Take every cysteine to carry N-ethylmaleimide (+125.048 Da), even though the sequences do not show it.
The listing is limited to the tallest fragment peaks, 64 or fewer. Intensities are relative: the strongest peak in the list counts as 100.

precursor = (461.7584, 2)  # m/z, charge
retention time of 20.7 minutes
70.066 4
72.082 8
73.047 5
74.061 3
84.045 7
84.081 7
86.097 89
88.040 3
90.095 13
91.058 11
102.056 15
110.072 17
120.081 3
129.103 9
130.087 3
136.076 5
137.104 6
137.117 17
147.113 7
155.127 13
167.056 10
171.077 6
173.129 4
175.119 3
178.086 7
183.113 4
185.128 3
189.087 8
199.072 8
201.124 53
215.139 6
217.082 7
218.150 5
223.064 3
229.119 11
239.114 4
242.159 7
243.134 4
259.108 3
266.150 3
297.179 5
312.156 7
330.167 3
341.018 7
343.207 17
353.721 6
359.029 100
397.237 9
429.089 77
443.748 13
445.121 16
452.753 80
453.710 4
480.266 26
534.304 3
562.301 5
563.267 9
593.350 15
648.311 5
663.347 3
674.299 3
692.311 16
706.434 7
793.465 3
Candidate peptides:
* ESLLHTSK[Label:13C(6)15N(2)] (99%)
Theoretical neutral mass: 921.5011 Da
Error: +1.2 ppm
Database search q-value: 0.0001
Source protein: RE12073p (Trabd, Q9VG01)
Residues: 182-189
Neutral mass: 921.502 Da
Stretches of unproven order: none
Fragment ions: 155.127 (y1); 242.159 (y2); 343.207 (y3); 480.266 (y4); 593.350 (y5); 297.179 (y5²⁺); 706.434 (y6); 353.721 (y6²⁺); 793.465 (y7); 397.237 (y7²⁺); 217.082 (b2); 330.167 (b3); 137.117 (y1-H2O); 199.072 (b2-H2O); 312.156 (b3-H2O); 562.301 (b5-H2O); 663.347 (b6-H2O); 102.056 (a1); 189.087 (a2); 452.753 (prec-H2O²⁺); 173.129 (int. SL-CO); 183.113 (int. SL-H2O); 201.124 (int. SL); 239.114 (int. HT); 74.061 (imm(T)); 84.045 (imm(E-H2O)); 86.097 (imm(L/I)); 110.072 (imm(H))

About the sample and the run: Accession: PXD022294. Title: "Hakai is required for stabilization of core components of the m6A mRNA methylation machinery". Sample organism: Drosophila melanogaster. Sample conditions: strain: S2R+; material: cells; silac mix: Hakai knockdown (heavy) vs lacZ control knockdown (light), forward. Cleavage enzyme: trypsin. Acquired on Q Exactive Plus with HCD.